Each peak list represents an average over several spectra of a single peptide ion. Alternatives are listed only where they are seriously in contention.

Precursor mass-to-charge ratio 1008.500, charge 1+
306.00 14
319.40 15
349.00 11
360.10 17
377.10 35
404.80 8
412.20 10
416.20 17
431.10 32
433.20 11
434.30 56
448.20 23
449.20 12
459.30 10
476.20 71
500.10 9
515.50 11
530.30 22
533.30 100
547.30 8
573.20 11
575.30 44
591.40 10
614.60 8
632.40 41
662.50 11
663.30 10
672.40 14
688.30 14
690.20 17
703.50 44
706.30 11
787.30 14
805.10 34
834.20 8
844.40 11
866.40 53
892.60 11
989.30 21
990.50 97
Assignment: AAYAVVDDGK (99%)
Modified residues: none
Theoretical neutral mass: 1007.4924 Da
Share of listed intensity explained: 68%
Cleavages seen: 6 of 9
Protein match: NADP-dependent malic enzyme (maeB, P76558)
Protein positions: 238-247
Fragment annotation: b3 (306.00), b4 (377.10), y4-H2O (416.20), y4 (434.30), a5 (448.20), b5 (476.20), y5 (533.30), a6 (547.30), b6 (575.30), y6 (632.40), b7-H2O (672.40), b7 (690.20), y7 (703.50), b8-H2O (787.30), b9-H2O (844.40), y8 (866.40), precursor-H2O (990.50)

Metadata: Material from Escherichia coli was analysed. Peptides were fragmented with CID. MS2 resolution: low (0.5 m/z tolerance).